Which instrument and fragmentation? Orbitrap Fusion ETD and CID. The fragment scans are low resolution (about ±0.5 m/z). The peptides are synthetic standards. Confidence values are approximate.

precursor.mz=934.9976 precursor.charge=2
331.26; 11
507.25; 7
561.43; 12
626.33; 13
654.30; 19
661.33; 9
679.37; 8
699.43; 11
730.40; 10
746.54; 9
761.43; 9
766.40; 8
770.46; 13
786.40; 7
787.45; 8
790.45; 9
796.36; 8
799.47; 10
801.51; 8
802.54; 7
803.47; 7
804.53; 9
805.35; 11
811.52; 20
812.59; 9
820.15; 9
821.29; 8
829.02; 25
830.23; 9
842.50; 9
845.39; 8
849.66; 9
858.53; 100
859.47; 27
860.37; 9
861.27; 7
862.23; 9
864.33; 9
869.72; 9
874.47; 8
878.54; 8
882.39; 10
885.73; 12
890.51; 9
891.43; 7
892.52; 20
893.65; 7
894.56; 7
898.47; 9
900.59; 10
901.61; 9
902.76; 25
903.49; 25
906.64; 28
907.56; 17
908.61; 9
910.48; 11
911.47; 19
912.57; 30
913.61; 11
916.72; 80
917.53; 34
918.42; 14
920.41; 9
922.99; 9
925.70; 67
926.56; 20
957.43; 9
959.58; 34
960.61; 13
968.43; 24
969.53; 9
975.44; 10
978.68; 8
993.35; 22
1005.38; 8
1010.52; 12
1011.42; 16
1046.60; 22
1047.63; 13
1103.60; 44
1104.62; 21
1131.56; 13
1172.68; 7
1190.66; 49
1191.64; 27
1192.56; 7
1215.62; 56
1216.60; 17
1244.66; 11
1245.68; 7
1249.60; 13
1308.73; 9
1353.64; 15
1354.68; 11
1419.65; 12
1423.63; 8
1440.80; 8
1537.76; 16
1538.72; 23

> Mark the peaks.
561.43 [y5], 761.43 [y7], 858.53 [y8], 959.58 [y9], 1046.60 [y10], 1103.60 [y11], 1190.66 [y12], 1353.64 [y13], 1440.80 [y14], 829.02 [y16++], 679.37 [b6], 766.40 [b7], 910.48 [b9], 1011.42 [b10], 1308.73 [b13], 1172.68 [y12-H2O], 1537.76 [y15-H2O], 1538.72 [y15-NH3], 661.33 [b6-H2O], 805.35 [b8-H2O], 993.35 [b10-H2O], 925.70 [precursor-H2O++], 859.47 [y8 13C], 960.61 [y9 13C], 1047.63 [y10 13C], 1104.62 [y11 13C], 1191.64 [y12 13C], 1354.68 [y13 13C]

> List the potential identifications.
1. VITDSYSGSTPSITSLIK (prob. 99%)